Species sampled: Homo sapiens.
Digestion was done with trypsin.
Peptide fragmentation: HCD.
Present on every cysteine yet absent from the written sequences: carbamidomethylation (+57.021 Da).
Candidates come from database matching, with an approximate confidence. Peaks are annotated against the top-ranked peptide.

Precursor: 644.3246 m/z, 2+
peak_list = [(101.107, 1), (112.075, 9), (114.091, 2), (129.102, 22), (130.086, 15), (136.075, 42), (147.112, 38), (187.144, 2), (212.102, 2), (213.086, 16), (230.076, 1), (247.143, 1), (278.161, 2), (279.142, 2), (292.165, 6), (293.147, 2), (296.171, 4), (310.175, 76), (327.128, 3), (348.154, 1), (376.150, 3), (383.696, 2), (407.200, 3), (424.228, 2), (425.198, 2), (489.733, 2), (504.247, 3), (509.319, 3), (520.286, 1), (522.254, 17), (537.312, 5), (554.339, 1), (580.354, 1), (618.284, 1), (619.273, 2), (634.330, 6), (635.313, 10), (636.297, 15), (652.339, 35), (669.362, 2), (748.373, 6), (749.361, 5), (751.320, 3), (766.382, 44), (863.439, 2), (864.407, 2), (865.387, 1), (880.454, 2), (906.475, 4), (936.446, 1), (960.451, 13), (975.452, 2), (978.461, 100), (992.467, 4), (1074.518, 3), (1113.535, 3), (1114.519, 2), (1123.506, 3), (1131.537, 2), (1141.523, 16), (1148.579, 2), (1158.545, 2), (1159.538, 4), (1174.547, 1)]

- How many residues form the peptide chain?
  10 residues in total.

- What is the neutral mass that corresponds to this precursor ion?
  From (m/z − 1.00728) × 2 we get 1286.635 Da.

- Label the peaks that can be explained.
  978.461 is b8 | 310.175 is y2 | 766.382 is b6 | 136.075 is immonium Y | 147.112 is y1 | 652.339 is b5 | 129.102 is y1-18 | 522.254 is y4 | 1141.523 is b9 | 213.086 is int PD | 130.086 is y1-17 | 636.297 is y5 | 960.451 is b8-18 | 635.313 is p-18^2 | 112.075 is a1 | 748.373 is b6-18 | 634.330 is b5-18 | 292.165 is y2-18 | 537.312 is b4 | 749.361 is b6-17 | 296.171 is b2 | 992.467 is y8 | 376.150 is int PDY | 1113.535 is a9 | 751.320 is y6 | 407.200 is b3-17 | 509.319 is a4 | 504.247 is y4-18 | 1123.506 is b9-18 | 327.128 is int DNP | 864.407 is y7 | 425.198 is y3 | 278.161 is b2-18 | 279.142 is b2-17 | 863.439 is b7 | 424.228 is b3 | 489.733 is b8^2 | 383.696 is b6^2 | 619.273 is y5-17 | 212.102 is int NP | 293.147 is y2-17 | 1131.537 is y9-17 | 101.107 is immonium K | 618.284 is y5-18 | 230.076 is int DN | 520.286 is b4-17

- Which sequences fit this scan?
  1) [Acetyl]-PRQIDNPDYK (99%)

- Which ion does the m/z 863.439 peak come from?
  m/z: 863.439 | Ion: b7 | Description: the first 7 residues (PRQIDNP), charge 1+

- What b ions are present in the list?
  b2, b3, b4, b5, b6, b7, b8 and b9.

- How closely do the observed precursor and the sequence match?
  The theoretical m/z is 644.3200, which gives an error of +7.1 ppm.